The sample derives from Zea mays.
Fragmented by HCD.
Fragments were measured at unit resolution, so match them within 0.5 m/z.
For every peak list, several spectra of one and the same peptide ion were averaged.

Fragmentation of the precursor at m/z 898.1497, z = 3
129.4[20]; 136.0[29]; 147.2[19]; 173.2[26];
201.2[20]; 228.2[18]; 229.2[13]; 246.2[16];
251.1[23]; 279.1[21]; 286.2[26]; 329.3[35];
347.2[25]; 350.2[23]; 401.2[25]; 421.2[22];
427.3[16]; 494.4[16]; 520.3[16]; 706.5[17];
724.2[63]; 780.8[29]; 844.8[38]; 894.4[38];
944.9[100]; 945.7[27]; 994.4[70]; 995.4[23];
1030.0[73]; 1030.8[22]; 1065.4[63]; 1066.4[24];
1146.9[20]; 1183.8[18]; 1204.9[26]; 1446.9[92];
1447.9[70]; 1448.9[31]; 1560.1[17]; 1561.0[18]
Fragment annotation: 944.9 -> y17++, 1446.9 -> y13, 1030.0 -> y19++, 1447.9 -> y13 M+1, 994.4 -> y18++, 724.2 -> y13++, 1065.4 -> y20++, 894.4 -> y16++, 844.8 -> y15++, 329.3 -> y3-H2O, 780.8 -> y14++, 173.2 -> b2, 286.2 -> b3, 401.2 -> b4, 347.2 -> y3, 1146.9 -> y21++, 201.2 -> b4++, 147.2 -> y1, 228.2 -> y2-H2O, 1561.0 -> y14 M+1, 706.5 -> b7, 1560.1 -> y14, 246.2 -> y2, 494.4 -> y4
Assignment: DGIDYAAVTVQLPGGERVPFLFTVK, probability 99%
Calculated monoisotopic mass: 2691.4272 Da
Share of listed intensity explained: 73%
Bonds covered: 15 of 24
Residues the ladder does not order: D1-G2, P13-L21